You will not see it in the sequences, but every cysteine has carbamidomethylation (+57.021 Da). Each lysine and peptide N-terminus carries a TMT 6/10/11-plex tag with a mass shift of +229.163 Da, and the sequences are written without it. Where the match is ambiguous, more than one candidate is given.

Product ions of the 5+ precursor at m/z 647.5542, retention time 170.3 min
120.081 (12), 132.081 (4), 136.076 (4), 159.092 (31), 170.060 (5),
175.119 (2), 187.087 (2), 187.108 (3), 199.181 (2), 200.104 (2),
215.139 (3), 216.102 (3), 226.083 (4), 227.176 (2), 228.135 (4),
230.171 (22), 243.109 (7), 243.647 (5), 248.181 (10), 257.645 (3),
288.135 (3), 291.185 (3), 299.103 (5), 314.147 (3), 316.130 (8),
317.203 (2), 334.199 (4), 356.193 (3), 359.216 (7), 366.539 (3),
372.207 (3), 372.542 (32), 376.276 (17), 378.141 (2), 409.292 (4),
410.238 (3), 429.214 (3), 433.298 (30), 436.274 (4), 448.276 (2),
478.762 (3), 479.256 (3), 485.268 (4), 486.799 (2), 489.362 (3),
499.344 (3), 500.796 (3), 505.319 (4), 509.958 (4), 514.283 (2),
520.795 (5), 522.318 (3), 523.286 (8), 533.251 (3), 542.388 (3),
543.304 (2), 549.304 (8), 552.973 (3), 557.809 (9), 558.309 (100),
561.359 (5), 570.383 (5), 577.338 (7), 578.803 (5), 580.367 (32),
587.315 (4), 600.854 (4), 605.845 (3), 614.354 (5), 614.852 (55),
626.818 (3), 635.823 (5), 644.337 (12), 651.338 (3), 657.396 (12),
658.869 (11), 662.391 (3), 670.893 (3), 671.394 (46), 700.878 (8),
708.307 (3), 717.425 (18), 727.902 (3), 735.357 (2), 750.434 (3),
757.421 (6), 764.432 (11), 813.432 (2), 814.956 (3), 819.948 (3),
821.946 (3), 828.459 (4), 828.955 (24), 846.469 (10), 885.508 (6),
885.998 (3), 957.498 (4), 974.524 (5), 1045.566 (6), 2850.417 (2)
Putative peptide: SM[+15.9949]GGKEDLIWELLNQAQEHFGK
Est. probability: 0.90
Molecular formula: C136[13C]12H232N33[15N]3O42S; Error: +5.8 ppm; Intensity explained: 34%; Bonds covered: 13 of 21; Organism: Homo sapiens; Measured neutral mass: 3232.735 Da
Marked peaks: 376.276 [y1], 433.298 [y2], 580.367 [y3], 717.425 [y4], 359.216 [y4(2+)], 846.469 [y5], 974.524 [y6], 1045.566 [y7], 523.286 [y7(2+)], 587.315 [y8(2+)], 644.337 [y9(2+)], 700.878 [y10(2+)], 757.421 [y11(2+)], 821.946 [y12(2+)], 317.203 [b1], 828.459 [y5-18], 957.498 [y6-17], 478.762 [y6-18(2+)], 479.256 [y6-17(2+)], 514.283 [y7-18(2+)], 578.803 [y8-17(2+)], 635.823 [y9-17(2+)], 813.432 [y12-17(2+)], 314.147 [int(NQA)], 356.193 [int(LNQ)], 429.214 [int(IWE)], 120.081 [Imm-F], 159.092 [Imm-W], 230.171 [whole tag]

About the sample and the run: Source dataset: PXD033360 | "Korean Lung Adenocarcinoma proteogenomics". The sample was obtained from Homo sapiens. Conditions of this sample: material: lung tissue; clinical group: never-smoker lung adenocarcinoma without EGFR or ALK alteration; extract: tryptic peptides, high-pH reversed-phase fraction, global proteome; fraction: 20. Digestion protease: trypsin. Which instrument and fragmentation? Q Exactive and HCD.